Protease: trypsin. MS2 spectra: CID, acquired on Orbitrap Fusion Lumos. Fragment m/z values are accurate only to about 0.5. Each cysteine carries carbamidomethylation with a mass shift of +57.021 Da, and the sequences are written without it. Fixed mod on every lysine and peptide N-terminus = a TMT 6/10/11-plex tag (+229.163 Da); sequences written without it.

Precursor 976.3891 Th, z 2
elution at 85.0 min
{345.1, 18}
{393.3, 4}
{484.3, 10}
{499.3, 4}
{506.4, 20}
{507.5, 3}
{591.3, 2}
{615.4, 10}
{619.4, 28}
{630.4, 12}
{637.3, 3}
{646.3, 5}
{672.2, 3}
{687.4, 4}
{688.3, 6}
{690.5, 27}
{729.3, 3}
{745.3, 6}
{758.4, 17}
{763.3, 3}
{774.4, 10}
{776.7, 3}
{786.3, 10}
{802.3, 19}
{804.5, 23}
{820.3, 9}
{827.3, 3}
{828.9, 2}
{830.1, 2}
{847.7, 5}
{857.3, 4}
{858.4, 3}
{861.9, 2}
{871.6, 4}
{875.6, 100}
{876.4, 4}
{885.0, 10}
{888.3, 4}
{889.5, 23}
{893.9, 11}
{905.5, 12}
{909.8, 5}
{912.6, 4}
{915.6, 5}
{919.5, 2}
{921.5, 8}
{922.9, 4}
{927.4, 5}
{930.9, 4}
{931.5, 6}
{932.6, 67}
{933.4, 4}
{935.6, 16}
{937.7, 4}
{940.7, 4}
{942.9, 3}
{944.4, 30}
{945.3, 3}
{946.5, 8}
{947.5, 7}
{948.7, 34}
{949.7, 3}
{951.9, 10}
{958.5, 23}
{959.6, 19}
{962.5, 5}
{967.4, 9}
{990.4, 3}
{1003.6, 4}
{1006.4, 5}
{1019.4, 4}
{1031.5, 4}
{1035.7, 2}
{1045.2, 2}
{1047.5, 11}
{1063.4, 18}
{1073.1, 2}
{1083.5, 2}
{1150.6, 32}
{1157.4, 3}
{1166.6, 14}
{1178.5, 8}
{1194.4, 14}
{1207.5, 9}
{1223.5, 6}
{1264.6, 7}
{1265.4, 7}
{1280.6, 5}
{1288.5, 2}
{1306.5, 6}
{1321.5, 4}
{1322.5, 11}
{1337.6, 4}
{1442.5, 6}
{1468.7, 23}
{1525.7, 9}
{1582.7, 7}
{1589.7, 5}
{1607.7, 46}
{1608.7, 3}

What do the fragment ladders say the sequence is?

Precursor record: m/z 976.3891 | charge 2+ | neutral mass 1950.764 Da.

y-ion ladder, read starting at the C-terminus, from H2O plus a proton (19.018):
y(n) 484.3: +465.3 = an unassigned stretch
y(n) 615.4: +131.1 = M
y(n) 672.2: +56.8 = G
y(n) 729.3: +57.1 = G
y(n) 786.3: +57.0 = G
y(n) 1006.4: +220.1 = a gap consistent with G + Y
y(n) 1063.4: +57.0 = G
y(n) 1194.4: +131.0 = M
y(n) 1322.5: +128.1 = a gap consistent with Q, or A + G
y(n) 1607.7: +285.2 = a gap consistent with E + R, or V + W
Step from the last y ion to MH+: 344.1 = D with the terminal +229.16

The b ions, taken from the N-terminus, build up from a proton (1.007):
b1 345.1: +344.1 = D with the terminal +229.16
b3 499.3: +154.2 = a gap consistent with G + P
b4 630.4: +131.1 = M
b5 687.4: +57.0 = G
b6 758.4: +71.0 = A
b7 889.5: +131.1 = M
b8 946.5: +57.0 = G
b9 1003.6: +57.1 = G
b10 1166.6: +163.0 = possibly Y
b11 1223.5: +56.9 = G
b12 1280.6: +57.1 = G
b13 1337.6: +57.0 = G
b14 1468.7: +131.1 = M
b15 1525.7: +57.0 = G
b16 1582.7: +57.0 = G
Delta (MH+ - H2O - last b): 351.1 = an unassigned stretch

Together the steps give D[154.2 Da]MGAMGG[163.0 Da]GGGMGG[351.1 Da], with each open stretch written as its mass.

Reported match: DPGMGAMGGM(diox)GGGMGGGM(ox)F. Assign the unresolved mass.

- PG: calculated 154.074, observed 154.2
- M(diox): calculated 163.030, observed 163.0
- GM(ox)F: calculated 351.125, observed 351.1
Its calculated mass is 1950.761 Da, and the precursor gives 1950.764.

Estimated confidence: fairly high
What each peak is:
1607.7,y18
1468.7,b14
889.5,b7
345.1,b1
1063.4,y12
758.4,b6
1166.6,b10
1194.4,y13
630.4,b4
1322.5,y15
786.3,y9
615.4,y6
484.3,y5
967.4,parent-18(2+)
1525.7,b15
946.5,b8
1582.7,b16
1223.5,b11
1280.6,b12
1006.4,y11
1337.6,b13
1003.6,b9
687.4,b5
871.6,b7-18
499.3,b3
729.3,y8
1608.7,y18 M+1
672.2,y7